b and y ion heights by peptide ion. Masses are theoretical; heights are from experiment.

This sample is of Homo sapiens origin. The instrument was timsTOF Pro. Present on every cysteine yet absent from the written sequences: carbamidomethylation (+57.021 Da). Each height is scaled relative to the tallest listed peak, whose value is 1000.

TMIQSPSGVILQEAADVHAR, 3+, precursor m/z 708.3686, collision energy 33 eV
- 233.095:338 b2
- 246.156:708 y2
- 346.180:285 b3
- 370.196:108 y7^2+
- 383.215:1000 y3
- 474.238:431 b4
- 482.283:654 y4
- 498.746:415 y9^2+
- 555.289:254 y10^2+
- 561.270:700 b5
- 597.310:292 y5
- 611.831:161 y11^2+
- 658.323:161 b6
- 661.365:461 y12^2+
- 668.347:961 y6
- 689.875:85 y13^2+
- 733.392:292 y14^2+
- 739.385:800 y7
- 781.918:831 y15^2+
- 802.376:508 b8
- 825.434:808 y16^2+
- 868.427:916 y8
- 889.463:292 y17^2+
- 901.445:454 b9
- 946.005:608 y18^2+
- 996.486:308 y9
- 1014.529:192 b10
- 1109.570:438 y10
- 1127.613:362 b11
- 1222.654:254 y11
- 1465.776:277 y14

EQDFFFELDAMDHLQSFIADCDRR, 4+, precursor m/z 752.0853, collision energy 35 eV
- 258.108:606 b2
- 303.642:361 y4^2+
- 331.220:213 y2
- 373.135:385 b3
- 396.674:410 y6^2+
- 520.204:508 b4
- 526.751:98 y8^2+
- 570.267:279 y9^2+
- 606.278:475 y4
- 634.296:254 y10^2+
- 690.838:377 y11^2+
- 759.368:754 y12^2+
- 816.881:1000 y13^2+
- 882.401:336 y14^2+
- 917.920:565 y15^2+
- 975.433:623 y16^2+
- 977.420:656 b16^2+
- 1031.975:639 y17^2+
- 1050.954:672 b17^2+
- 1056.467:98 b8
- 1096.497:418 y18^2+
- 1139.526:303 y9
- 1170.031:394 y19^2+
- 1200.528:90 b20^2+

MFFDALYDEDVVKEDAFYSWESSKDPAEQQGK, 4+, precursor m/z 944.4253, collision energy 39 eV
- 279.116:1000 b2
- 332.193:381 y3
- 426.185:597 b3
- 460.251:403 y4
- 500.757:291 y9^2+
- 541.212:381 b4
- 587.789:209 y11^2+
- 589.294:455 y5
- 612.249:313 b5
- 652.310:75 y12^2+
- 725.333:299 b6
- 757.384:373 y7
- 788.866:425 y14^2+
- 872.411:209 y8
- 888.396:104 b7
- 909.401:164 b15^2+
- 943.931:343 y16^2+
- 944.919:515 b16^2+
- 979.450:343 y17^2+
- 1018.453:604 b17^2+
- 1036.963:358 y18^2+
- 1101.485:246 y19^2+
- 1165.532:97 y20^2+
- 1215.066:455 y21^2+
- 1247.493:179 b10
- 1444.149:231 y25^2+
- 1445.629:328 b12